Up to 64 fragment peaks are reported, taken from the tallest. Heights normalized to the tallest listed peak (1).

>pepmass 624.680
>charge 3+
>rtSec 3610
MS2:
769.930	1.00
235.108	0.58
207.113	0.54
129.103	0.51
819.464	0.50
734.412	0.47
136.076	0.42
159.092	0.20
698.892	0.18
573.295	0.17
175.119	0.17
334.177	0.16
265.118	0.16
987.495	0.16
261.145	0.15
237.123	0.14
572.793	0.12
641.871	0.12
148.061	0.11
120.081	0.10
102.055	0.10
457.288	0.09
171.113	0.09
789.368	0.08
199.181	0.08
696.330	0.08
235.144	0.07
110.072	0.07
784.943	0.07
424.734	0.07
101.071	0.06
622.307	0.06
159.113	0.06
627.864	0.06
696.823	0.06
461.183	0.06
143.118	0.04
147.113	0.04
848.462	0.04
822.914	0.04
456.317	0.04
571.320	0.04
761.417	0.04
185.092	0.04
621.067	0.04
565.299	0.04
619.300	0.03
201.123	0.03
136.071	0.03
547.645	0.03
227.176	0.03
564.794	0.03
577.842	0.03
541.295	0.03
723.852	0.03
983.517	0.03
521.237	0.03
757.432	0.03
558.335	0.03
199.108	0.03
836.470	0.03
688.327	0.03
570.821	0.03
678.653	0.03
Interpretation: AYVAANQRLQQAGNVLR
Assignment confidence: 0.99
Elemental formula: C80H134N28O24
Calculated monoisotopic mass: 1871.0126 Da
Protein: UPF0449 protein C19orf25 (C19orf25, Q9UFG5)
Position in protein: 68-84
Species: Homo sapiens
Order not shown by the fragments: A1-Y2, R8-Q10, Q11-A12, G13-L16
Fragment annotation: Imm-Q at 101.071 | Imm-Y at 136.076 | int(VA-CO) at 143.118 | int(VA) at 171.113 | y1 at 175.119 | a2 at 207.113 | b2 at 235.108 | b3 at 334.177 | y5 at 558.335 | y10++ at 577.842 | y11++ at 641.871 | y12++ at 698.892 | y13++ at 734.412 | y7 at 757.432 | y14-NH3++ at 761.417 | y14++ at 769.930 | y15++ at 819.464

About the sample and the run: Origin (species): Homo sapiens. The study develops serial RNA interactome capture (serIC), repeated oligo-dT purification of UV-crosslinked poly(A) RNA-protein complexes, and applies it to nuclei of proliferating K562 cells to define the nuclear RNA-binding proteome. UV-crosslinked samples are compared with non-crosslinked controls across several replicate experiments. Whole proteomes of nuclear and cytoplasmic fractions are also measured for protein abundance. The sample: strain: K562; material: cytoplasmic fraction; extract: total protein; method: nanoLC-MS/MS Q Exactive Plus, data-dependent. Digestion protease: trypsin. Fragmentation was done with HCD.